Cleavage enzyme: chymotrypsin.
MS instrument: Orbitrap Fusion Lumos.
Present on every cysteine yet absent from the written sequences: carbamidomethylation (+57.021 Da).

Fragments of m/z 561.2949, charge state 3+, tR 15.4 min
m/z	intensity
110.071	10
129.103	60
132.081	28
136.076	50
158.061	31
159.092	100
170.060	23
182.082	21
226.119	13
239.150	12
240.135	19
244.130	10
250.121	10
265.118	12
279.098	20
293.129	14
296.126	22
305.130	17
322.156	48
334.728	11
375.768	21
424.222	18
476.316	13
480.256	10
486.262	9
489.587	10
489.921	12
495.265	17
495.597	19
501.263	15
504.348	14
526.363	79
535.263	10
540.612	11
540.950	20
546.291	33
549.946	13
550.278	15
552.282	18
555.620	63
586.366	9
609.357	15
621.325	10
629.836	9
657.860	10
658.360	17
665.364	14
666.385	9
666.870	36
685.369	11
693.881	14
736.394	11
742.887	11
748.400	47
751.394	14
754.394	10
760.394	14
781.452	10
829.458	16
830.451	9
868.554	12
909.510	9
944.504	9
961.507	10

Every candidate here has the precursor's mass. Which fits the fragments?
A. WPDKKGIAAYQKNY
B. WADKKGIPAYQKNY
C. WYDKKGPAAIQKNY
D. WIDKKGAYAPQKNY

C; WYDKKGPAAIQKNY.

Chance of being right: 99%
Fragment annotation: 182.082 [y1]; 296.126 [y2]; 424.222 [y3]; 552.282 [y4]; 665.364 [y5]; 736.394 [y6]; 961.507 [y9]; 609.357 [y11^2+]; 666.870 [y12^2+]; 748.400 [y13^2+]; 629.836 [b11^2+]; 693.881 [b12^2+]; 279.098 [y2-NH3]; 657.860 [y12-H2O^2+]; 658.360 [y12-NH3^2+]; 621.325 [b11-NH3^2+]; 685.369 [b12-NH3^2+]; 322.156 [a2]; 555.620 [prec-NH3^3+]; 226.119 [internal GPA]; 240.135 [internal PAA]; 244.130 [internal DK]; 136.076 [immonium Y]; 159.092 [immonium W]